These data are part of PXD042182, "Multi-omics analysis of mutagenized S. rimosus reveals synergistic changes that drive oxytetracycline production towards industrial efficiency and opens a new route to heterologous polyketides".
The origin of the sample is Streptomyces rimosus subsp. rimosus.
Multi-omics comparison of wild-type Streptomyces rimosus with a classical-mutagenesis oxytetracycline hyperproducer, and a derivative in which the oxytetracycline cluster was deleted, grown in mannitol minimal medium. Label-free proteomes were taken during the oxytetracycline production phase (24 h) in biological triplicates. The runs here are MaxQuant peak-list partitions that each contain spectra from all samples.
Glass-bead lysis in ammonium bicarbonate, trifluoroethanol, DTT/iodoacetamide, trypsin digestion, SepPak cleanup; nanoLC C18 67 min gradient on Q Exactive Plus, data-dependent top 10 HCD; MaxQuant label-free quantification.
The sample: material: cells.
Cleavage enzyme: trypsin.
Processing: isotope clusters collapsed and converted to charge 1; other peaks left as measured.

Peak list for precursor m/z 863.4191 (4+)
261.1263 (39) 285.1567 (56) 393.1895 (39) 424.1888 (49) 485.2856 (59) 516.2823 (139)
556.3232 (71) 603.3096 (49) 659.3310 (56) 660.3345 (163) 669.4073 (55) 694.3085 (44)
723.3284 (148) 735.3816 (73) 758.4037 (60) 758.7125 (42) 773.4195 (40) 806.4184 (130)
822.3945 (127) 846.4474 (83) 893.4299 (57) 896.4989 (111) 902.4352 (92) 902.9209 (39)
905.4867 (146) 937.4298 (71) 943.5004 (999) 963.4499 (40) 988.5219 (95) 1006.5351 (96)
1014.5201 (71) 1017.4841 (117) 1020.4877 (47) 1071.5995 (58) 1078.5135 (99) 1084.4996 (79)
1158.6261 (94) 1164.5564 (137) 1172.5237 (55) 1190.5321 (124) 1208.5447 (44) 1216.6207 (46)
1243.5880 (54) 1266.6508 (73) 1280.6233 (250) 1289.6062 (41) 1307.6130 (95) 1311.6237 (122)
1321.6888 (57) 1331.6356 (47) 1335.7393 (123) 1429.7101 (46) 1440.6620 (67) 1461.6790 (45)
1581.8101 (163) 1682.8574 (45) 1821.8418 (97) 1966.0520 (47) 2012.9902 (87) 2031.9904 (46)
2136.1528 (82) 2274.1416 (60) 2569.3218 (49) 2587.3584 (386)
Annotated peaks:
ion	m/z
y_7	723.3284
y_8	822.3945
y_9	893.4299
y_11	1078.5135
b_4	393.1895
b_14	1461.6790
b_18	1821.8418
b_20	2031.9904
y_7-CH4SO	659.3310
y_8-CH4SO	758.4037
y_11-CH4SO	1014.5201
Hits:
- TPGHPEYGHTVGVETTTGPLGQGVANAVGMAM(+15.99)AAR - toss-up
- TPGHPEYGHTVGVETTTGPLGQGVANAVGM(+15.99)AMAAR - toss-up
The site of the modification is ambiguous.
Source protein: Transketolase (tkt, A0ABY3Z9W4)
Organism: Streptomyces rimosus
Neutral mass: 3449.647 Da